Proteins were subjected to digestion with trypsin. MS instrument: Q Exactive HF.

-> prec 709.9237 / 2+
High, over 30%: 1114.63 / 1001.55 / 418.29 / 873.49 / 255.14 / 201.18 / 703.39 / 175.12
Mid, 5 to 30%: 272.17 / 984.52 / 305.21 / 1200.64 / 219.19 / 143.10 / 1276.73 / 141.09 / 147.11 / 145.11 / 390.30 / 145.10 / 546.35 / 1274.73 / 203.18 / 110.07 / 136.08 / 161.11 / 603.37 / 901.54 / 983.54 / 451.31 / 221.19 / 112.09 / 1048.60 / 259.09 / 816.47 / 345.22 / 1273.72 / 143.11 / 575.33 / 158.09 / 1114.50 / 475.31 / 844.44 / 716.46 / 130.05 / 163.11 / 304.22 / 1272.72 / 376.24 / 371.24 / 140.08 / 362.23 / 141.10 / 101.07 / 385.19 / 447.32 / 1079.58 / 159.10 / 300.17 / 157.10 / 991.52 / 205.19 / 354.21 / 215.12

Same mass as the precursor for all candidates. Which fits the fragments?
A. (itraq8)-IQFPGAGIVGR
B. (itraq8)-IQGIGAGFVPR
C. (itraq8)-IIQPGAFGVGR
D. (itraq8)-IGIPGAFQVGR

Chosen: B ((itraq8)-IQGIGAGFVPR).

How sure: 99%
Ion assignments:
1001.55 y10
418.29 b1
873.49 y9
255.14 y2-17
703.39 y7
175.12 y1
272.17 y2
984.52 y10-17
305.21 whole tag
390.30 a1
546.35 b2
603.37 b3
901.54 b7
112.09 Imm-R-17
1048.60 b8
816.47 y8
575.33 y5
158.09 y1-17
716.46 b4
371.24 y3
101.07 Imm-Q
354.21 y3-17